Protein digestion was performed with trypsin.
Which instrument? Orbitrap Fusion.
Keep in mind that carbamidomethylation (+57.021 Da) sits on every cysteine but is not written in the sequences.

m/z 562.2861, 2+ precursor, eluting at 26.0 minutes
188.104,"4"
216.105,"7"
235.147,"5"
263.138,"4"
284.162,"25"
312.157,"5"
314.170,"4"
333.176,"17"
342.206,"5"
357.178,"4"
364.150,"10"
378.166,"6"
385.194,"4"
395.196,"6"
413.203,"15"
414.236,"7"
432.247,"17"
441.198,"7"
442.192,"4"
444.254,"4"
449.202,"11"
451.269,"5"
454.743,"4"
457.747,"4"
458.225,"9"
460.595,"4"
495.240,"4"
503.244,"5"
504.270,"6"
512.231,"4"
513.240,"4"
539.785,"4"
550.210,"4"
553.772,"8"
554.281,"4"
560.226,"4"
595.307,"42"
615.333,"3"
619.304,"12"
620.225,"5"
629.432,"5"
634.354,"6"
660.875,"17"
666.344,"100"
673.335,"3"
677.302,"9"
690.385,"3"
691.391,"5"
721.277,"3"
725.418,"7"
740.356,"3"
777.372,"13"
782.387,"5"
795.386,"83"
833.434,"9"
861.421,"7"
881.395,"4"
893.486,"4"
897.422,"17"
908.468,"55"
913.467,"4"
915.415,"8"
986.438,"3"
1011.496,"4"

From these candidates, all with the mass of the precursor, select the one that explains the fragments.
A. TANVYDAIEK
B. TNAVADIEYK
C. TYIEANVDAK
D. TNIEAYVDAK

Answer: D

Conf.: 0.99
What each peak is: [(188.10, "a2"), (263.14, "int(YV)"), (312.16, "b3-17"), (314.17, "int(IEA)"), (333.18, "y3"), (357.18, "int(NIE)"), (364.15, "int(EAY)"), (378.17, "int(YVD)"), (414.24, "y4-18"), (432.25, "y4"), (441.20, "b4-17"), (449.20, "int(AYVD)"), (454.74, "y8^2"), (458.23, "b4"), (503.24, "y9-17^2"), (512.23, "b5-17"), (553.77, "p-17^2"), (595.31, "y5"), (666.34, "y6"), (777.37, "y7-18"), (795.39, "y7"), (908.47, "y8")]